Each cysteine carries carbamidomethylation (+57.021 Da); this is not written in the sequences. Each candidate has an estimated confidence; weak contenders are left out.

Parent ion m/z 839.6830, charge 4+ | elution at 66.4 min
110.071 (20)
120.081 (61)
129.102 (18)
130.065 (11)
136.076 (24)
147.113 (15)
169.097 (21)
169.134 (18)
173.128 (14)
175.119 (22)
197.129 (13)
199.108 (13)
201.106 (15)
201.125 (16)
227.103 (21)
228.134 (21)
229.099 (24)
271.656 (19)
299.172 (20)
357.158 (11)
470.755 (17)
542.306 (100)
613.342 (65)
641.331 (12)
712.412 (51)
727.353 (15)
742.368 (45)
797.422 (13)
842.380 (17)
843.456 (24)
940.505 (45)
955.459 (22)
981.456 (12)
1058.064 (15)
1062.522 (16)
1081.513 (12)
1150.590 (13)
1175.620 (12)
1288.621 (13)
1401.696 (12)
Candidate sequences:
* VQALNDVGFAPEPAVVLGHSGEDLPMVAPGNVR - highly likely
Molecular formula: C148H235N41O46S
Backbone bonds with an ion: 11 of 32
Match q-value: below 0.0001
Order taken from the database: V1-Q2, L4-D6, V7-G8, F9-E12, P13-L24, P29-V32
Marked peaks:
- immonium H, 110.071
- immonium F, 120.081
- int(AP), 169.097
- y1, 175.119
- int(PE-CO), 199.108
- int(PM-CO), 201.106
- int(PE), 227.103
- b2, 228.134
- int(PM), 229.099
- y5++, 271.656
- b3, 299.172
- y9++, 470.755
- y5, 542.306
- y6, 613.342
- b6, 641.331
- y7, 712.412
- b8, 797.422
- y8, 843.456
- y9, 940.505
- y21++, 1058.064

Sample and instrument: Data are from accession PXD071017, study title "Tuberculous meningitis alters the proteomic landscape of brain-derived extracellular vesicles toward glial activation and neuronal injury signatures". The sample was sourced from Oryctolagus cuniculus. Sample details: material: brain-derived extracellular vesicles. The digestion used trypsin. Instrument | Orbitrap Exploris 240.